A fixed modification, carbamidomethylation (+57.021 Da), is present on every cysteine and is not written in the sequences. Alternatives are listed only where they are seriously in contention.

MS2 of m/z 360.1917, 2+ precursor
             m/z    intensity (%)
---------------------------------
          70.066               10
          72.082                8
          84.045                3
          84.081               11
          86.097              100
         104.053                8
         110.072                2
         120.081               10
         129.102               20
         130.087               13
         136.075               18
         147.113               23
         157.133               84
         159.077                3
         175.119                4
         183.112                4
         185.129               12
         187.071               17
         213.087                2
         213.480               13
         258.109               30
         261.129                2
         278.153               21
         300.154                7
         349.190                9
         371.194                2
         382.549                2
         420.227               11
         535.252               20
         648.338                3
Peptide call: ALDAAMK [99%]
Molecular formula: C30H54N8O10S | Matched intensity: 84% | Bonds covered: 6 of 6 | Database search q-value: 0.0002 | Protein's organism: Dreissena polymorpha | Residues whose order the peaks leave open: none
Interpreted peaks: 147.113: y1+ | 278.153: y2+ | 349.190: y3+ | 420.227: y4+ | 535.252: y5+ | 648.338: y6+ | 185.129: b2+ | 300.154: b3+ | 371.194: b4+ | 129.102: y1-H2O+ | 130.087: y1-NH3+ | 261.129: y2-NH3+ | 157.133: a2+ | 159.077: internal DA-CO | 187.071: internal DA | 258.109: internal DAA | 84.081: K-NH3 immonium | 86.097: L/I immonium | 104.053: M immonium

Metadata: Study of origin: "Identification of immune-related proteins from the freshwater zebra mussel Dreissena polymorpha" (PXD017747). Sample species: Dreissena polymorpha. Proteolysis: trypsin. Measurements were performed with Q Exactive HF as the instrument.